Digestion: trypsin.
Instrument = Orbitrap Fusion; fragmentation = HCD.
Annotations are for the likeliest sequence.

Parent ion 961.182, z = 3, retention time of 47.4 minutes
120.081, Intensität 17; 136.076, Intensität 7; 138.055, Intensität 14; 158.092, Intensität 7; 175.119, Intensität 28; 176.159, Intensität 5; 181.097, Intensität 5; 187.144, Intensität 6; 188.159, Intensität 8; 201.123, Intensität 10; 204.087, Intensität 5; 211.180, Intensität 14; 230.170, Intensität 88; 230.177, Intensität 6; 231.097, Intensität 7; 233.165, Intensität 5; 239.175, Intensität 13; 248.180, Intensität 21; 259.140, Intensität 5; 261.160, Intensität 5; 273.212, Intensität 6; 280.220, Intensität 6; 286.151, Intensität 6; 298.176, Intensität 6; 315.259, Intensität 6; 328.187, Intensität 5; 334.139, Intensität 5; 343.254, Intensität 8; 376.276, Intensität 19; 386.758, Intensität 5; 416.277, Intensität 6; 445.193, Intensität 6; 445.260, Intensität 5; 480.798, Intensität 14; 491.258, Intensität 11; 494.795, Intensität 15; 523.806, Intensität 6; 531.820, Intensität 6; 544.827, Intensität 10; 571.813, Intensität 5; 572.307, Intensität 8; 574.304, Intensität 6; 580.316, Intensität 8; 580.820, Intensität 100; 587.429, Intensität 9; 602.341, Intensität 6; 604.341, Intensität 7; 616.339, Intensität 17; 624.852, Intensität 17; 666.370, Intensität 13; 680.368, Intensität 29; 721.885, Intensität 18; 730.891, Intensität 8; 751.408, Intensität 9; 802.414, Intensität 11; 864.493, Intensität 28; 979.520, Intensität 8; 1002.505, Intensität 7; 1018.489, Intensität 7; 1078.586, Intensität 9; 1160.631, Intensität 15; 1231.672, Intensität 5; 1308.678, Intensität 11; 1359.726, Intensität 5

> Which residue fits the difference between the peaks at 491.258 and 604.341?
The gap amounts to 113.083; the matching residue is leucine or isoleucine (L/I) at residue mass 113.084.

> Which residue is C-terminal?
Arginine, R.

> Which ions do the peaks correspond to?
* 175.119 = y1
* 491.258 = y4
* 604.341 = y5
* 751.408 = y6
* 864.493 = y7
* 979.520 = y8
* 1078.586 = y9
* 1308.678 = y11
* 587.429 = b1
* 386.758 = b3^2+
* 494.795 = b5^2+
* 1160.631 = b7
* 580.820 = b7^2+
* 1231.672 = b8
* 616.339 = b8^2+
* 1359.726 = b9
* 680.368 = b9^2+
* 730.891 = b10^2+
* 158.092 = y1-NH3
* 286.151 = y2-NH3
* 571.813 = b7-H2O^2+
* 572.307 = b7-NH3^2+
* 721.885 = b10-H2O^2+
* 201.123 = internal IS
* 231.097 = internal TE
* 233.165 = internal LF-CO
* 261.160 = internal LF
* 328.187 = internal VDL
* 445.193 = internal TEVD
* 120.081 = immonium F
* 230.170 = whole tag

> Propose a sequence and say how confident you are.
(+229.16)-K(+229.16)ANSEGDAQTLTEVDLFISTQR
Match confidence: 0.99
Runners-up: n/a

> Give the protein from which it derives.
Amyloid-beta A4 precursor protein-binding family A member 2 (Apba2, O35431), residues 417 to 438.

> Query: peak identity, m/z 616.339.
Peak at m/z 616.339, assigned b8^2+: the first 8 residues (KANSEGDA), charge 2+.

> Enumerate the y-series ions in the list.
y1, y4, y5, y6, y7, y8, y9 and y11.

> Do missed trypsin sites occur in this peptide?
The number of missed sites is 1: after K1.